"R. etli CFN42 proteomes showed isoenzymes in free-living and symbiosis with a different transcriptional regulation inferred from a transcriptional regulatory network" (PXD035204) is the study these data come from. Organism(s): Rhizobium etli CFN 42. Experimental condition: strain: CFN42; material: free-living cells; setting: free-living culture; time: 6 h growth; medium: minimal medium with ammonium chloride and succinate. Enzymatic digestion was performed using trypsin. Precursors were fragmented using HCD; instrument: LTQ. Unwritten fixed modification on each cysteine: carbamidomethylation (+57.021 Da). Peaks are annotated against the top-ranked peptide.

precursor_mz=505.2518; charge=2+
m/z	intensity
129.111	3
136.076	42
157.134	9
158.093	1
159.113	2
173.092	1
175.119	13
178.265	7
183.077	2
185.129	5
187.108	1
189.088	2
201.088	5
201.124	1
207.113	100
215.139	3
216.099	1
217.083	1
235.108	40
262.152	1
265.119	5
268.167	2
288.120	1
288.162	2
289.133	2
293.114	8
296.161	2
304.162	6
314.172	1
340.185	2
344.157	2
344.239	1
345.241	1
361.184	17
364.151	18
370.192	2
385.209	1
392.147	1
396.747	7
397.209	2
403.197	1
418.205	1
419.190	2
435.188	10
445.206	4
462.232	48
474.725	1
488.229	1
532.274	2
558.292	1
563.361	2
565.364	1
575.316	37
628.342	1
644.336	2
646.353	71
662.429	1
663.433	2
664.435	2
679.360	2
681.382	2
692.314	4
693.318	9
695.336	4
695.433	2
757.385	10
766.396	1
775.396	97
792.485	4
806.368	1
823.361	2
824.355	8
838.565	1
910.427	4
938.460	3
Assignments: 175.119 = y(1), 304.162 = y(2), 361.184 = y(3), 462.232 = y(4), 575.316 = y(5), 288.162 = y(5)(2+), 646.353 = y(6), 775.396 = y(7), 938.460 = y(8), 235.108 = b(2), 364.151 = b(3), 435.188 = b(4), 158.093 = y(1)-NH3, 344.157 = y(3)-NH3, 445.206 = y(4)-NH3, 558.292 = y(5)-NH3, 628.342 = y(6)-H2O, 757.385 = y(7)-H2O, 207.113 = a(2), 157.134 = internal AI-CO, 173.092 = internal EA-CO, 183.077 = internal EA-H2O, 185.129 = internal AI, 201.088 = internal EA, 215.139 = internal IT, 265.119 = internal YE-CO, 288.120 = internal TGE, 293.114 = internal YE, 296.161 = internal EAI-H2O, 314.172 = internal EAI, 136.076 = Y immonium
Call: AYEAITGER 99%
Modifications: none | Elemental formula: C43H68N12O16 | Error: +1.4 ppm | Matched intensity: 84% | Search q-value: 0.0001 | Source protein: Phosphoribosylaminoimidazole-succinocarboxamide synthase (purC, Q2K4S0) | Measured neutral mass: 1008.489 Da | Order not shown by the fragments: none